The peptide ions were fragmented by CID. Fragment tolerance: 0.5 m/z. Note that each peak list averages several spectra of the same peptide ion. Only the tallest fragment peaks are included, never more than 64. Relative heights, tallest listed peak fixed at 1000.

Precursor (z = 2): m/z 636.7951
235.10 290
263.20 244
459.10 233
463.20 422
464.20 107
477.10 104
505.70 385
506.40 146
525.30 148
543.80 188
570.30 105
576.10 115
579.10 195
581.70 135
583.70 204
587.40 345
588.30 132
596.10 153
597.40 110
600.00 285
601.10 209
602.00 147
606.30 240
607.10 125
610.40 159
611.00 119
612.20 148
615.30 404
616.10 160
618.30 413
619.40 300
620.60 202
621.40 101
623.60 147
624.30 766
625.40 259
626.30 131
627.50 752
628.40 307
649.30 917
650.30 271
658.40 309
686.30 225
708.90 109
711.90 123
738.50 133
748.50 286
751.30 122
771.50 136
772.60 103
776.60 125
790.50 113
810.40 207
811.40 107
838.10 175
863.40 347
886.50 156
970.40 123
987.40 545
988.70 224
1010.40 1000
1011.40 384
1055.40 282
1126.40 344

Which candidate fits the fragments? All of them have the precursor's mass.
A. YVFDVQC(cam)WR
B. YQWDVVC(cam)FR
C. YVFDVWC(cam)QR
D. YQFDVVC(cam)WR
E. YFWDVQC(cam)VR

It's C: YVFDVWC(cam)QR.

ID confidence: 99%
Ion assignments: {"a2": 235.10, "b2": 263.20, "y3": 463.20, "y3 isotope": 464.20, "y7(2+)": 505.70, "b4": 525.30, "b5-H2O": 606.30, "b5": 624.30, "b5 isotope": 625.40, "precursor-H2O(2+)": 627.50, "y4": 649.30, "y4 isotope": 650.30, "y5": 748.50, "b6": 810.40, "b6 isotope": 811.40, "y6": 863.40, "b7": 970.40, "y7": 1010.40, "y7 isotope": 1011.40}